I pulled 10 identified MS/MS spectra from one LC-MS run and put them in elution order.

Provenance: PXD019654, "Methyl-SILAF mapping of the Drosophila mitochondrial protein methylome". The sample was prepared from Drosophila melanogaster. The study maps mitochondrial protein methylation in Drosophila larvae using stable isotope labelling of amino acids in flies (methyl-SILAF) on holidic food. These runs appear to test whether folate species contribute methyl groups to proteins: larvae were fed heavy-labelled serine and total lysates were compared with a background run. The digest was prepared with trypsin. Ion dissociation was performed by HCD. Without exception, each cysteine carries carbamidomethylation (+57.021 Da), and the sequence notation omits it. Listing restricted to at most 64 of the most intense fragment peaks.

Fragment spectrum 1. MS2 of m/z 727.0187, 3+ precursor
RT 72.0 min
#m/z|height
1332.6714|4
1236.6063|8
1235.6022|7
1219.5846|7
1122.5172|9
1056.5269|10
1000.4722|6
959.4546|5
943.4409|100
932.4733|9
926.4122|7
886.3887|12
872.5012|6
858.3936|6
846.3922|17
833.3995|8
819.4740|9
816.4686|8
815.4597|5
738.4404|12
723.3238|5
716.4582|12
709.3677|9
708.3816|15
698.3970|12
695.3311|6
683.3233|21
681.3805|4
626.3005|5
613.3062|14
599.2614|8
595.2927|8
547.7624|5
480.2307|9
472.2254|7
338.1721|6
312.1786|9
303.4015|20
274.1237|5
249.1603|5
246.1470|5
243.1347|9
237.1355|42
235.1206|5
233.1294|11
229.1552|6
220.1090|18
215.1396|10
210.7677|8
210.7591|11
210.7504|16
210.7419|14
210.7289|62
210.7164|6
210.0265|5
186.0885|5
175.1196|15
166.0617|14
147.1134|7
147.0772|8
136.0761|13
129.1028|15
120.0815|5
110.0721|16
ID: VHPSHQCLYIPYGGQEHR at M+1 99%
Calculated mass: 2177.0225 Da; Explained intensity: 41%; Bonds covered: 9 of 17
Assignments:
mz,ion
110.0721,immonium H
136.0761,immonium Y
175.1196,y1+
237.1355,b2+
312.1786,y2+
472.2254,y8++
480.2307,b8++
626.3005,y5+
683.3233,y6+
723.3238,int. PSHQCL
846.3922,y7+
926.4122,y8-NH3+
943.4409,y8+
959.4546,b8+
1056.5269,y9+
1122.5172,b9+
1219.5846,y10+
1235.6022,b10+
1236.6063,b10+ isotope

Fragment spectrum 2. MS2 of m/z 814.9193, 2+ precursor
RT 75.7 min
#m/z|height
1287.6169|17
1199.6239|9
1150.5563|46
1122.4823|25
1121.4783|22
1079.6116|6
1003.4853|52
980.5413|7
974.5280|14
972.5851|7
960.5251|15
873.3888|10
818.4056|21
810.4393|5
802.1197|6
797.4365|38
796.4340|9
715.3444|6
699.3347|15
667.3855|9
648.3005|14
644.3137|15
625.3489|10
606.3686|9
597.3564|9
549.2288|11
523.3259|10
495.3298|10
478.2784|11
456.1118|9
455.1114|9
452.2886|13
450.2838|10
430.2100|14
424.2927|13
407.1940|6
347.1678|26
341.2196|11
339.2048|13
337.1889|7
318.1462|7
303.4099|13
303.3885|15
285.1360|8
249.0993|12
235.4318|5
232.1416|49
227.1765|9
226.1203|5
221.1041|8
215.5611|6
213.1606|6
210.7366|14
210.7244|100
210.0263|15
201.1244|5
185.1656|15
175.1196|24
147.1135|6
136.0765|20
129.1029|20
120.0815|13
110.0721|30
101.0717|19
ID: IVQHFGQGIVSDDGR at M+1 99%
Calculated mass: 1626.8114 Da; Explained intensity: 45%; Bonds covered: 10 of 14
Assignments:
mz,ion
101.0717,immonium Q
110.0721,immonium H
120.0815,immonium F
175.1196,y1+
185.1656,a2+
213.1606,b2+
232.1416,y2+
285.1360,int. HF
341.2196,b3+
347.1678,y3+
450.2838,a4+
478.2784,b4+
549.2288,y5+
597.3564,a5+
625.3489,b5+
644.3137,y12++
648.3005,y6+
699.3347,y13-H2O++
818.4056,y8+
980.5413,b9+
1003.4853,y10+
1079.6116,b10+
1150.5563,y11+
1287.6169,y12+

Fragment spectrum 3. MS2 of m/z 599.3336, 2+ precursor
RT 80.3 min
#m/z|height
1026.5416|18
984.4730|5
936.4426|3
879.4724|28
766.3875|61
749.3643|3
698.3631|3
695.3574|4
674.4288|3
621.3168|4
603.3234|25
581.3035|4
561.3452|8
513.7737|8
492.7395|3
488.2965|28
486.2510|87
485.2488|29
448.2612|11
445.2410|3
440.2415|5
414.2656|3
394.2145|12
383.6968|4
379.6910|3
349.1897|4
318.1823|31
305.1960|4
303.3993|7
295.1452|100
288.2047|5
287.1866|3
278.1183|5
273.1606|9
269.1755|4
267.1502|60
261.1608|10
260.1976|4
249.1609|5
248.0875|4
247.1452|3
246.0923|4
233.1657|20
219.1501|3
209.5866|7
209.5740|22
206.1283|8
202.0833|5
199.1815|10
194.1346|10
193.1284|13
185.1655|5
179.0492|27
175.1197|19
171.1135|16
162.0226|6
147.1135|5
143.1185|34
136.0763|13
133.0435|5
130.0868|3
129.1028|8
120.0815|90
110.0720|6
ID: GIFLYDGQKR at M+1 90%
Calculated mass: 1195.6350 Da; Explained intensity: 40%; Bonds covered: 7 of 9
Assignments:
mz,ion
120.0815,immonium F
136.0763,immonium Y
143.1185,a2+
171.1135,b2+
175.1197,y1+
318.1823,b3+
383.6968,y6++
440.2415,y7++
488.2965,y4+
513.7737,y8++
603.3234,y5+
749.3643,y6-NH3+
766.3875,b7+
879.4724,y7+
1026.5416,y8+

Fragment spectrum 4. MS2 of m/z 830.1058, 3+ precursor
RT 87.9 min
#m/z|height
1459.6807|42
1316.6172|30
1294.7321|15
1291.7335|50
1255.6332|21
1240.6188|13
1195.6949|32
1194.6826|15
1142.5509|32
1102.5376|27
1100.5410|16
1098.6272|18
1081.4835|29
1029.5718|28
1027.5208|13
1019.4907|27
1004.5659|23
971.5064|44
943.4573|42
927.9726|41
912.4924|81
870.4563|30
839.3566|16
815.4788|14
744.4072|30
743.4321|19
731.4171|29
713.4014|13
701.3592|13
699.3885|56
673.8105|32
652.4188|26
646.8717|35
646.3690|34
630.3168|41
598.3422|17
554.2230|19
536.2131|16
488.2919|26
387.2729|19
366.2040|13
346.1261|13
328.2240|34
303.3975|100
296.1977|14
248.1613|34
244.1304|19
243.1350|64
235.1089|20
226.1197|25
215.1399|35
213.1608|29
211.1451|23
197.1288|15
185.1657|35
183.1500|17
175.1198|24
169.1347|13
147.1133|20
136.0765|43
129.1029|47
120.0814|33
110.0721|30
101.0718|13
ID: EDHATPSTIELPPPEKPEGVITK at M+3 90%
Calculated mass: 2484.2748 Da; Explained intensity: 18%; Bonds covered: 8 of 22
Assignments:
mz,ion
110.0721,immonium H
129.1029,y1-H2O+
147.1133,y1+
248.1613,y2+
536.2131,b5-H2O+
554.2230,b5+
743.4321,y7+
839.3566,b8+
1081.4835,b10+
1194.6826,y11+
1195.6949,y11+ isotope
1291.7335,y12+

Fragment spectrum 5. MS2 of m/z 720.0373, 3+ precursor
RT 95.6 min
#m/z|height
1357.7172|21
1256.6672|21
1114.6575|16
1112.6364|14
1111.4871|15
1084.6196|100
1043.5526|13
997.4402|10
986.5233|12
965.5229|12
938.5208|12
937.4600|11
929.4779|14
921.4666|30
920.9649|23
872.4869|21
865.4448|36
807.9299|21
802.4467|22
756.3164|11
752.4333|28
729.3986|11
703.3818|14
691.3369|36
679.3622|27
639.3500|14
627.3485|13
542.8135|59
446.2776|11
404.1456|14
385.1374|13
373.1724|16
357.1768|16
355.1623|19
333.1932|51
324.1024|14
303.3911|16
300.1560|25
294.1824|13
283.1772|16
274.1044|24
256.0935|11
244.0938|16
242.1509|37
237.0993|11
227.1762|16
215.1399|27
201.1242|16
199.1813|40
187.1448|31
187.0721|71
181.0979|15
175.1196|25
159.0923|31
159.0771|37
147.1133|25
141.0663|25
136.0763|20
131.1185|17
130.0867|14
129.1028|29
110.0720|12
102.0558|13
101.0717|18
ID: GEIQDGTVTGDPGKVQEIWK at M+1 99%
Calculated mass: 2156.0750 Da; Explained intensity: 61%; Bonds covered: 12 of 19
Assignments:
mz,ion
101.0717,immonium Q
102.0558,immonium E
129.1028,y1-H2O+
130.0867,y1-NH3+
147.1133,y1+
159.0771,a2+
159.0923,immonium W
187.0721,b2+
201.1242,int. TV
242.1509,int. IQ
244.0938,int. QD
256.0935,int. DGT-H2O
274.1044,int. DGT
283.1772,int. PGK
300.1560,b3+
333.1932,y2+
357.1768,int. IQD
373.1724,int. DGTV
446.2776,y3+
542.8135,y9++
639.3500,int. PGKVQE
679.3622,y12++
703.3818,y5+
802.4467,y6+
807.9299,y15++
865.4448,y16++
920.9649,y17-NH3++
921.4666,y17-NH3++ isotope
929.4779,y17++
1084.6196,y9+
1256.6672,y11+
1357.7172,y12+

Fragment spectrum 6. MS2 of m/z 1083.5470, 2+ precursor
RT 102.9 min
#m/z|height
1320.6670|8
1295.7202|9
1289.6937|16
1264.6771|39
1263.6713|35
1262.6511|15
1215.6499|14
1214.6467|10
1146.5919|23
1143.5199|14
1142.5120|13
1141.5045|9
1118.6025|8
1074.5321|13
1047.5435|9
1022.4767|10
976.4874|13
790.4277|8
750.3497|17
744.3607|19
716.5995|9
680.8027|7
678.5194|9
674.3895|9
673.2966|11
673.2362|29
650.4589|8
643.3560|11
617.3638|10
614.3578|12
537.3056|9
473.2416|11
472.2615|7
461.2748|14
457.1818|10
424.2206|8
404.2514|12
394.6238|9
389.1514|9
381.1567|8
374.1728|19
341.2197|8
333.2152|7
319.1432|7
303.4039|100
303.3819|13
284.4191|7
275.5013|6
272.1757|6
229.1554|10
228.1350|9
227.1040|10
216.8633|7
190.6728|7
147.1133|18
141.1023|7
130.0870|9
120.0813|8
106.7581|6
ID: RGTSAGLFGEAVNCAGGVGASVK at M+1 98%
Calculated mass: 2164.0695 Da; Explained intensity: 25%; Bonds covered: 11 of 22
Assignments:
mz,ion
120.0813,immonium F
130.0870,y1-NH3+
147.1133,y1+
228.1350,int. VGA
229.1554,y2-NH3+
333.2152,y3+
404.2514,y4+
461.2748,y5+
473.2416,b5+
617.3638,y7+
643.3560,b7+
674.3895,y8+
790.4277,b8+
976.4874,b10+
1074.5321,prec-NH3++
1118.6025,a12+
1146.5919,b12+

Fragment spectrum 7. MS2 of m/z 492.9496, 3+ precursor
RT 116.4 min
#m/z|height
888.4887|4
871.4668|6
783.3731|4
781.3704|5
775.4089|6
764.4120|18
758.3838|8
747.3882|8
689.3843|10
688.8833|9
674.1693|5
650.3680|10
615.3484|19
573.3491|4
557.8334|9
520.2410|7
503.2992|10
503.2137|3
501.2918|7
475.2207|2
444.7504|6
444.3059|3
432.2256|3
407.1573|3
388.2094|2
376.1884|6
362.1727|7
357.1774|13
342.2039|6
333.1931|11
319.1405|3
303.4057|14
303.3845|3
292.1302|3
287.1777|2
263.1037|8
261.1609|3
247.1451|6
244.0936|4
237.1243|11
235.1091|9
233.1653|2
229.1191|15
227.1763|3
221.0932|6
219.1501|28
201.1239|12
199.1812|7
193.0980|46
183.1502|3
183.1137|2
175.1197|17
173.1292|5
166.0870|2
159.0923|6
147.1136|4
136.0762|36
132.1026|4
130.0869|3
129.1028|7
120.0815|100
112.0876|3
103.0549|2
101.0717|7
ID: VFDLIISDEIRR at M+1 99%
Calculated mass: 1474.8144 Da; Explained intensity: 55%; Bonds covered: 9 of 11
Assignments:
mz,ion
112.0876,immonium R-NH3
120.0815,immonium F
173.1292,int. IS-CO
175.1197,y1+
183.1137,int. IS-H2O
199.1812,int. LI-CO
201.1239,int. IS
219.1501,a2+
227.1763,int. LI
229.1191,int. DL
235.1091,int. FD-CO
247.1451,b2+
263.1037,int. FD
287.1777,y4++
342.2039,int. DLI
362.1727,b3+
376.1884,int. FDL
388.2094,y6++
444.3059,y3+
444.7504,y7++
501.2918,y8++
557.8334,y9++
573.3491,y4+
615.3484,y10++
688.8833,y11++
689.3843,y11++ isotope
758.3838,y6-NH3+
775.4089,y6+
871.4668,y7-NH3+
888.4887,y7+

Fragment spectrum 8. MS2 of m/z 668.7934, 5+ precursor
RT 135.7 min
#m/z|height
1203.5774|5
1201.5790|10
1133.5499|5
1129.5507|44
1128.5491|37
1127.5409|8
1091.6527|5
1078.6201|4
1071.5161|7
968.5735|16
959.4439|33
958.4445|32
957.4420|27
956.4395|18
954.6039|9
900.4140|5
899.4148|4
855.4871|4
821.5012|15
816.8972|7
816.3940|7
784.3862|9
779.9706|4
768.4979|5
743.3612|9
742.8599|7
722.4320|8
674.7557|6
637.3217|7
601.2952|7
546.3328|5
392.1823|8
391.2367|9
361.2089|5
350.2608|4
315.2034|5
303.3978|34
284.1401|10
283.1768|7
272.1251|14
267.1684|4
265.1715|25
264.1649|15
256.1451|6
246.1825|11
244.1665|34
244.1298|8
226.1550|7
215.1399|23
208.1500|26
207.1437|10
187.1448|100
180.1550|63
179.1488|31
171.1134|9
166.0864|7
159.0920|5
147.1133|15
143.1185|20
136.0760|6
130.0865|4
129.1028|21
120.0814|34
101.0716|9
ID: TLINRPALGVFPGKEWPEKLHSVLLNIAPK at M+2 85%
Calculated mass: 3336.9074 Da; Explained intensity: 31%; Bonds covered: 9 of 29
Assignments:
mz,ion
120.0814,immonium F
129.1028,y1-H2O+
130.0865,y1-NH3+
147.1133,y1+
159.0920,immonium W
187.1448,a2+
215.1399,b2+
226.1550,y2-H2O+
244.1665,y2+
283.1768,int. PGK
315.2034,y3+
546.3328,y10++
722.4320,y13-H2O++
768.4979,y7+
779.9706,y14++
954.6039,y9+
1078.6201,y19++
1091.6527,y10+

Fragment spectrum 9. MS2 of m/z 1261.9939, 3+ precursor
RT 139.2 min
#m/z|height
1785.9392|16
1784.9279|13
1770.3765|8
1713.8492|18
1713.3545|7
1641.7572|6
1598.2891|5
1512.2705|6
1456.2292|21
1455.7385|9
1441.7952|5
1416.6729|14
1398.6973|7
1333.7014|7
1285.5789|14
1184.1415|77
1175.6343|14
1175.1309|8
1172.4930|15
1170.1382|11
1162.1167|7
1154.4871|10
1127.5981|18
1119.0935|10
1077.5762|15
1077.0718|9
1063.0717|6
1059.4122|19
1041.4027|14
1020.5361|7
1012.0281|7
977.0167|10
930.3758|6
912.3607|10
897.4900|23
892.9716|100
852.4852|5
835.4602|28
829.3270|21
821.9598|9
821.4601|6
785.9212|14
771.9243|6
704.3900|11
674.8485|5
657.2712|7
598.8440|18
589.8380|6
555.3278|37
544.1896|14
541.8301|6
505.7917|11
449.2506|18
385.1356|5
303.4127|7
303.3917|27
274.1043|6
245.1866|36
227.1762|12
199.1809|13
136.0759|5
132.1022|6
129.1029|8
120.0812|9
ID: RRELAGVDLVSPNYVDPASITLPSDEDLGDTEIII at M+1 99%
Calculated mass: 3781.9262 Da; Explained intensity: 67%; Bonds covered: 19 of 34
Assignments:
mz,ion
132.1022,y1+
136.0759,immonium Y
227.1762,y2-H2O+
245.1866,y2+
274.1043,int. GDT
449.2506,b8++
505.7917,b9++
544.1896,int. PSDED
589.8380,b11-H2O++
598.8440,b11++
657.2712,int. PSDEDL
704.3900,b13++
785.9212,b14++
835.4602,b15++
892.9716,b16++
897.4900,b8+
977.0167,b18++
1012.0281,b19-NH3++
1020.5361,b19++
1077.0718,b20++
1077.5762,b20++ isotope
1119.0935,b21-NH3++
1127.5981,b21++
1175.1309,b22-H2O++
1175.6343,b22-NH3++
1184.1415,b22++
1333.7014,b25++
1416.6729,y13+
1455.7385,b27++
1456.2292,b27++ isotope
1512.2705,b28++
1598.2891,b30++
1713.3545,b32++
1713.8492,b32++ isotope
1784.9279,b16+
1785.9392,b16+ isotope

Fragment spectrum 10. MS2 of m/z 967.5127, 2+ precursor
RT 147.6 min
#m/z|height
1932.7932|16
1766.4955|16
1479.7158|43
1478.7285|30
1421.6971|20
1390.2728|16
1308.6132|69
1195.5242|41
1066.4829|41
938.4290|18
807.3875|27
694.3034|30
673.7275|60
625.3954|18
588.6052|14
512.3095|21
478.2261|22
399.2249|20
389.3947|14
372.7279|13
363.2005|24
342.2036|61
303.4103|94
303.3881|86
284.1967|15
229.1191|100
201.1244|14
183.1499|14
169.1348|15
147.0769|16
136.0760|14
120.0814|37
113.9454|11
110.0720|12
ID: VELLGILEQMLSEDTSR at M+1 90%
Calculated mass: 1931.9874 Da; Explained intensity: 52%; Bonds covered: 12 of 16
Assignments:
mz,ion
201.1244,a2+
229.1191,b2+
284.1967,int. LLG
342.2036,b3+
363.2005,y3+
478.2261,y4+
512.3095,b5+
625.3954,b6+
694.3034,y6+
807.3875,y7+
938.4290,y8+
1066.4829,y9+
1195.5242,y10+
1308.6132,y11+
1421.6971,y12+
1478.7285,y13+